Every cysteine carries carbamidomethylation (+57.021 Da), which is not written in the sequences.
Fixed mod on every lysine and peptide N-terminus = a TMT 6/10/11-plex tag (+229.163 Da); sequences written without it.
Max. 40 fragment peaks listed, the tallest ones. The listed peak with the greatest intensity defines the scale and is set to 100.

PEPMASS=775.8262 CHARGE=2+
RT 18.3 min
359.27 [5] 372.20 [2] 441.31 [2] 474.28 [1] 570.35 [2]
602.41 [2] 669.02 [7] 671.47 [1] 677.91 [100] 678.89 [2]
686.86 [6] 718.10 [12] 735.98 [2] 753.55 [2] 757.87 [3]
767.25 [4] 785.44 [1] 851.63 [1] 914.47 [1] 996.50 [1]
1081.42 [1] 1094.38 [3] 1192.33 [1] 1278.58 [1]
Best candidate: AAS[Phospho]ENS[Phospho]QDALR
Conf.: 90%
Formula: C53[13C]4H98N17[15N]O28P2; Error: +0.0 ppm; Intensity explained: 13%; Backbone bonds with an ion: 3 of 10; Precursor neutral mass: 1549.638 Da; Residues whose order the peaks leave open: A1-S6, A9-R11
Annotated peaks:
359.27  y3
474.28  y4
602.41  y5
671.47  y6-98
785.44  y7-98
914.47  y8-98
1081.42  y9-98
441.31  b3-98
570.35  b4-98
1094.38  b8-98
1278.58  b10-98

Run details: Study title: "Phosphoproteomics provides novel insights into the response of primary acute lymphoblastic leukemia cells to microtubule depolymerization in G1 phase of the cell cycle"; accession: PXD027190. The sample was obtained from Homo sapiens. Experimental condition: strain: ALL-5 primary acute lymphoblastic leukemia cells; material: cells (G1 phase, elutriated); health: acute lymphoblastic leukemia; medium: Iscove's Modified Dulbecco's Medium with supplements; extract: phosphopeptide enriched (TiO2 and Fe-NTA). The digestion used trypsin. The mass spectrometer was Orbitrap Fusion Lumos. Expect fragment mass errors of up to 0.5 m/z.